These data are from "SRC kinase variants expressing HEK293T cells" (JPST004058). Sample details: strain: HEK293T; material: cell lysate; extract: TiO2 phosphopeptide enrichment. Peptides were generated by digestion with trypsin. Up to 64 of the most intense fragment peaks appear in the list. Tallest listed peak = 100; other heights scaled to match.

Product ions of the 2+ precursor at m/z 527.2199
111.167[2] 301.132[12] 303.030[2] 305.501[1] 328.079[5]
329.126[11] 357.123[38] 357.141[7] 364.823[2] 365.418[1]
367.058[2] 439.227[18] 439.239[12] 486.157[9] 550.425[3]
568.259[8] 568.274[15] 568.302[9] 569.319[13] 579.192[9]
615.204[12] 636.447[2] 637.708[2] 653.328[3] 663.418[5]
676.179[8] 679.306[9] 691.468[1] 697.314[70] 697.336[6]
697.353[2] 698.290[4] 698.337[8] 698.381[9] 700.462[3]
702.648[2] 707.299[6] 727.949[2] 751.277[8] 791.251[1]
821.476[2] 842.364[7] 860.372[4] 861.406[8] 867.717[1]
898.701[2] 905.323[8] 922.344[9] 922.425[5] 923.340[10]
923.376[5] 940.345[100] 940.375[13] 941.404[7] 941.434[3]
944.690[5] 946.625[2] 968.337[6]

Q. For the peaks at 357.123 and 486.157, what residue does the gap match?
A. A residue mass of 129.043, that of glutamate (E), matches the observed gap of 129.034.

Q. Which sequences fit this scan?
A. LY[Phospho]EEYTR 0.98

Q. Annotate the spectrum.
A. a2 (329.126), b2 (357.123), y3 (439.227), b3 (486.157), y4 (568.274), b4 (615.204), y5-H2O (679.306), y5 (697.314), y6-H2O (922.344), y6-H2O 13C (923.340), y6 (940.345)

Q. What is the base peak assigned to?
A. m/z: 940.345 | Ion: y6 | Description: the last 6 residues (YEEYTR), charge 1+

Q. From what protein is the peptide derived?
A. Phosphatidylinositol 3-kinase regulatory subunit gamma (PIK3R3, Q92569), residues 198 to 204 (not unique: other genes encoding it, 2).